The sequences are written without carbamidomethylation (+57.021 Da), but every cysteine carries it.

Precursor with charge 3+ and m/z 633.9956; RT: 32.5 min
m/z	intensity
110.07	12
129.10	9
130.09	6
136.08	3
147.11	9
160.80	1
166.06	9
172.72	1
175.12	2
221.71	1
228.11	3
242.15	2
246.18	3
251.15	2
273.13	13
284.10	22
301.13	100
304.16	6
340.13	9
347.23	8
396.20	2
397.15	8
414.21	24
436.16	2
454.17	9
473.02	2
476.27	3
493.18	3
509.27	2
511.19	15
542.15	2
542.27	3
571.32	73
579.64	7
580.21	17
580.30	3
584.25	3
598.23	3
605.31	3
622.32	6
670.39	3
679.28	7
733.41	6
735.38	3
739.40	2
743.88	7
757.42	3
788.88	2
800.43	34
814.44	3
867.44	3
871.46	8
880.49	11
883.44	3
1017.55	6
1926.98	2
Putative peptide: YHLQQNVHFKEETVK
P(correct): 99%
Theoretical neutral mass: 1898.9639 Da | Precursor error: +0.6 ppm | Matched intensity: 53% | Bond coverage: 11 of 14 | Source protein: Serine/threonine-protein kinase 32A (STK32A, Q8WU08) | Position in protein: 110-124 | Organism: Homo sapiens | Observed mass: 1898.965 Da
What each peak is:
110.07	12	immonium H
129.10	9	y1-H2O
130.09	6	y1-NH3
136.08	3	immonium Y
147.11	9	y1
160.80	1	unassigned
166.06	9	unassigned
172.72	1	unassigned
175.12	2	unassigned
221.71	1	unassigned
228.11	3	unassigned
242.15	2	internal-LQ
246.18	3	y2
251.15	2	internal-HL
273.13	13	a2
284.10	22	unassigned
301.13	100	b2
304.16	6	unassigned
340.13	9	unassigned
347.23	8	y3
396.20	2	b3-H2O
397.15	8	unassigned
414.21	24	b3
436.16	2	unassigned
454.17	9	unassigned
473.02	2	unassigned
476.27	3	y4
493.18	3	unassigned
509.27	2	y8²⁺
511.19	15	unassigned
542.15	2	unassigned
542.27	3	b4
571.32	73	unassigned
579.64	7	y14³⁺
580.21	17	unassigned
580.30	3	unassigned
584.25	3	unassigned
598.23	3	unassigned
605.31	3	y5
622.32	6	unassigned
670.39	3	unassigned
679.28	7	unassigned
733.41	6	y6
735.38	3	y12-NH3²⁺
739.40	2	unassigned
743.88	7	y12²⁺
757.42	3	unassigned
788.88	2	unassigned
800.43	34	y13²⁺
814.44	3	unassigned
867.44	3	unassigned
871.46	8	unassigned
880.49	11	unassigned
883.44	3	b7
1017.55	6	y8
1926.98	2	unassigned

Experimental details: The sample analysed here came from Homo sapiens. The digestion used trypsin. The method of fragmentation was HCD.